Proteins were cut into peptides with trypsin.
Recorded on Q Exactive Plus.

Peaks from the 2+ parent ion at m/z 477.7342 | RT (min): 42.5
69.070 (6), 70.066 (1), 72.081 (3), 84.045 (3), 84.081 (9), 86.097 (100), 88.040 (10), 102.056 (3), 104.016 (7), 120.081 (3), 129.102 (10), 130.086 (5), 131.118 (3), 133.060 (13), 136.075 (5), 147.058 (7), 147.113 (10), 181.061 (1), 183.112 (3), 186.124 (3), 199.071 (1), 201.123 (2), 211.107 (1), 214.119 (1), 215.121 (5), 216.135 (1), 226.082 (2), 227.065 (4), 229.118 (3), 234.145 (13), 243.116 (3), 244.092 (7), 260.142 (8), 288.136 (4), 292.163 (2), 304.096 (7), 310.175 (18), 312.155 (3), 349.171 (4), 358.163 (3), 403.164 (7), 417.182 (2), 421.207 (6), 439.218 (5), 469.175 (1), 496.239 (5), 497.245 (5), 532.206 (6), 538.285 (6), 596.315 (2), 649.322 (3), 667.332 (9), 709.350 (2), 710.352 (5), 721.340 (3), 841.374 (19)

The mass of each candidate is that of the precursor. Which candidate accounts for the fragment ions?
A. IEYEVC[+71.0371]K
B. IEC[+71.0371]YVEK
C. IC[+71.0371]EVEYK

C: IC[+71.0371]EVEYK.

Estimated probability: 0.90
Matched peaks:
  72.081 immonium V
  84.045 immonium E-H2O
  84.081 immonium K-NH3
  86.097 immonium L/I
  102.056 immonium E
  129.102 y1-H2O
  130.086 y1-NH3
  136.075 immonium Y
  147.113 y1
  201.123 internal-EV-CO
  211.107 internal-EV-H2O
  229.118 internal-EV
  260.142 a2
  288.136 b2
  292.163 y2-H2O
  304.096 internal-C[+71.0371]E
  310.175 y2
  358.163 internal-EVE
  403.164 internal-C[+71.0371]EV
  417.182 b3
  421.207 y3-H2O
  439.218 y3
  532.206 internal-C[+71.0371]EVE
  538.285 y4
  649.322 y5-H2O
  667.332 y5
  841.374 y6